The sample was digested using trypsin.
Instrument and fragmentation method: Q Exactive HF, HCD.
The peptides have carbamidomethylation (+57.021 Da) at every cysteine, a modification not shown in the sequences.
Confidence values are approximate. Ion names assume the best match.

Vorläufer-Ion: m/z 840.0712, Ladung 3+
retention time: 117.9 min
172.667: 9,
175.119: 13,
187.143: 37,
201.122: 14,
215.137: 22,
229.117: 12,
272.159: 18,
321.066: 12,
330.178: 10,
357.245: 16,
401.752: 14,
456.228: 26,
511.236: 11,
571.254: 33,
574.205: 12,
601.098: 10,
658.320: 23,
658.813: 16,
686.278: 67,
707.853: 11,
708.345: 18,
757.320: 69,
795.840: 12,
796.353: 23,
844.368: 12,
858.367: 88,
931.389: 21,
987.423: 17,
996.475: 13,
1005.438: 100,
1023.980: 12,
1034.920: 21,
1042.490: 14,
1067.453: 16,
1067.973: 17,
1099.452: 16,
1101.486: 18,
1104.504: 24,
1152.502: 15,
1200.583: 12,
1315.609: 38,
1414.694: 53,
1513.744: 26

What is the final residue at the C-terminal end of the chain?
Arginine (R)

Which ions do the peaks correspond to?
y1 +R = 175.119; y4 +SGH = 456.228; y5 +D = 571.254; y6 +N(+0.98) = 686.278; y7 +A = 757.320; y8 +T = 858.367; y9 +F = 1005.438; y10 +V = 1104.504; y18^2 = 1023.980; b2 +TL = 215.137; b3 +G = 272.159; b11 = 1200.583; b12 +D = 1315.609; b12^2 = 658.320; b13 +V = 1414.694; b13^2 = 707.853; b14 +V = 1513.744; y9-H2O = 987.423; a2 = 187.143; internal IS = 201.122

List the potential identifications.
TLGISPFHEFADVVFTAN(+0.98)DSGHR (0.99)